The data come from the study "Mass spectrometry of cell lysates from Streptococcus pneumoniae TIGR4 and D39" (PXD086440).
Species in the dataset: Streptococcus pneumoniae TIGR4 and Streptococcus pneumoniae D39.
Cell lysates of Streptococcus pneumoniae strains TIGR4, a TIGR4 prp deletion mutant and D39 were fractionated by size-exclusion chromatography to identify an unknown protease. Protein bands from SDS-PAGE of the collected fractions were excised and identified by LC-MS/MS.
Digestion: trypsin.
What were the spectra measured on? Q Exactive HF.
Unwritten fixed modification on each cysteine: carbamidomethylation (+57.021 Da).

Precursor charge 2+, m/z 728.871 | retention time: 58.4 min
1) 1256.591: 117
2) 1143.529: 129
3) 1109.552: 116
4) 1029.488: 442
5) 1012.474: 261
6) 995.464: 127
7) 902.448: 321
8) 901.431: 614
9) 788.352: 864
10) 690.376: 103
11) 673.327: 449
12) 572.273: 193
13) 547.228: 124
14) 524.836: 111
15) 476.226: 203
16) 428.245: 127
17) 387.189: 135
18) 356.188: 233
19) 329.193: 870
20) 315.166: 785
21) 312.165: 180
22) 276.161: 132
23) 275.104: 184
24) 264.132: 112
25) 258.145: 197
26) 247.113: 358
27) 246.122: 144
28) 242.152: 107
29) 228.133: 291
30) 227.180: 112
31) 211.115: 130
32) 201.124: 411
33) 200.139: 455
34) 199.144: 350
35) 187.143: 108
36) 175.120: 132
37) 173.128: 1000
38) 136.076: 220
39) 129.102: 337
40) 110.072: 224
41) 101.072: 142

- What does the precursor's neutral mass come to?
  Taking the proton mass 1.00728 off the m/z and then multiplying by 2 gives 1455.727 Da.

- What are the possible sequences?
  SINLQIDTNEPGR - firm

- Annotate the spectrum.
  m/z 101.072: Imm-Q
m/z 173.128: a2
m/z 175.120: y1
m/z 200.139: internal IN-28
m/z 201.124: b2
m/z 228.133: internal IN
m/z 242.152: internal LQ
m/z 312.165: y3-17
m/z 315.166: b3
m/z 329.193: y3
m/z 428.245: b4
m/z 572.273: y5
m/z 673.327: y6
m/z 788.352: y7
m/z 901.431: y8
m/z 1012.474: y9-17
m/z 1029.488: y9

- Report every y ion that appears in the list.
  y1, y3, y5, y6, y7, y8 and y9.